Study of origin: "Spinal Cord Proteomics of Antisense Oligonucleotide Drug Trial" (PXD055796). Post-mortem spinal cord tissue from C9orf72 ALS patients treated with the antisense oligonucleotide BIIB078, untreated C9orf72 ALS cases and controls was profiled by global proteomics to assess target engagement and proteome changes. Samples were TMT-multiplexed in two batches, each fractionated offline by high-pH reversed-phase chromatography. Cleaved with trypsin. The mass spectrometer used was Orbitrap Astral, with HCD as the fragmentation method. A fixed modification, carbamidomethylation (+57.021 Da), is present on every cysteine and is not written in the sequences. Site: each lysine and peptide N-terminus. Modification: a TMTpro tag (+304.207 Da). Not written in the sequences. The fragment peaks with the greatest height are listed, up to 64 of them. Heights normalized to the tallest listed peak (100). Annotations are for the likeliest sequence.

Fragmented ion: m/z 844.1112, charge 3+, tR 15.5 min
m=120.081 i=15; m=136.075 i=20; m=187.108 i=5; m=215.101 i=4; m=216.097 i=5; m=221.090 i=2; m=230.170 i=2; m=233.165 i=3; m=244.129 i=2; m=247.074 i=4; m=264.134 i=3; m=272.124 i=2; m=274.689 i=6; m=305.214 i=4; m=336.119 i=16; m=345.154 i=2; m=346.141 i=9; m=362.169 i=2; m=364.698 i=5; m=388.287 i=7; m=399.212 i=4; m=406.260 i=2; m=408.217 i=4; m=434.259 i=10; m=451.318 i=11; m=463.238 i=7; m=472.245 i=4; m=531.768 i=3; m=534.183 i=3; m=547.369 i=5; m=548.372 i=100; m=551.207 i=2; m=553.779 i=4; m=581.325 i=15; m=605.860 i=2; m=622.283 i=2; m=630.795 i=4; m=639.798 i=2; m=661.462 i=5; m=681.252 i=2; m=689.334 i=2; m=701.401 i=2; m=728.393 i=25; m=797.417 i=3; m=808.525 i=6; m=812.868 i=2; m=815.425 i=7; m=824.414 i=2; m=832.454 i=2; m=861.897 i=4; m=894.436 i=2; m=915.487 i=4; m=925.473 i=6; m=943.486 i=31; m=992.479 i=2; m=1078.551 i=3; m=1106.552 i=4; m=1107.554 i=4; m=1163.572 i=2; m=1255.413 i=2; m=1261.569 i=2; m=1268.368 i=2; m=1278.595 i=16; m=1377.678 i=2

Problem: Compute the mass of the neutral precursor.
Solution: 2529.312 Da. Working: subtract the proton mass 1.00728 from the m/z, then multiply by 3.

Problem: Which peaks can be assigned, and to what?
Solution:
451.318,y(1)
548.372,y(2)
274.689,y(2)(2+)
661.462,y(3)
808.525,y(4)
434.259,b(1)
581.325,b(2)
728.393,b(3)
815.425,b(4)
943.486,b(5)
1106.552,b(6)
1163.572,b(7)
1278.595,b(8)
1377.678,b(9)
797.417,b(4)-18
925.473,b(5)-18
1261.569,b(8)-17
406.260,a(1)
915.487,a(5)
1078.551,a(6)
187.108,internal DV-28
215.101,internal DV
216.097,internal SQ
221.090,internal YG
247.074,internal MD
272.124,internal GDV
336.119,internal YGD
346.141,internal DVM
362.169,internal DVF
120.081,immonium F
136.075,immonium Y
305.214,intact tag
1107.554,b(6) iso1

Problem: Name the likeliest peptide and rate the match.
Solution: EFFSQYGDVMDVFIPK - firm